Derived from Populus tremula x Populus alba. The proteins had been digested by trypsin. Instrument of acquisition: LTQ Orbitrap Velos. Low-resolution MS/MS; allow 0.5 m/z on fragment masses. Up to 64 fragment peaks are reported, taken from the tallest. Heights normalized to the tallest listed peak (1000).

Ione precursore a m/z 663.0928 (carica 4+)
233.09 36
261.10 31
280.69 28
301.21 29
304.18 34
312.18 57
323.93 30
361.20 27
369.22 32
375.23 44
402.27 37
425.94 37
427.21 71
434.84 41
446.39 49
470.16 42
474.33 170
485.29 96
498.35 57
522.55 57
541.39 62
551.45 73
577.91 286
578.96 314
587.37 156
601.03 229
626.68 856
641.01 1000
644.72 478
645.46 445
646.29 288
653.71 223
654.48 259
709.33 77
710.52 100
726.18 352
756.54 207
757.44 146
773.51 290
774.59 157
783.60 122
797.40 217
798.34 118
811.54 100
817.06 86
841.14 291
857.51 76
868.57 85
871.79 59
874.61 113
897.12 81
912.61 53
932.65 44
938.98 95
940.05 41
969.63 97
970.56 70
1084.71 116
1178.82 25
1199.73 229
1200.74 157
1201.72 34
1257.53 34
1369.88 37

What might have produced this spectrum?
IFNVLGEPVDDLGPVDTGTTSPIHR
Confidence: confident
Not ruled out: none close

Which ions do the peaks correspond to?
641.01  y12 2+
626.68  y18 3+
726.18  y14 2+
841.14  y16 2+ or b16 2+
773.51  b7
1199.73  b11
797.40  y23 3+
756.54  b7-NH3
474.33  b4
774.59  b7 13C
1200.74  b11 13C
587.37  b5
783.60  y15 2+ or b15 2+
1084.71  y10 or b10
811.54  y7
710.52  y6
969.63  y9 or b9
485.29  y9 2+ or b9 2+
938.98  y18 2+
868.57  y8
312.18  y2
522.55  y4
446.39  a4
375.23  b3
434.84  y8 2+
1369.88  b13

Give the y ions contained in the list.
y2, y4, y6, y7, y8, y12, y14, y18 and y23.

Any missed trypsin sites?
None.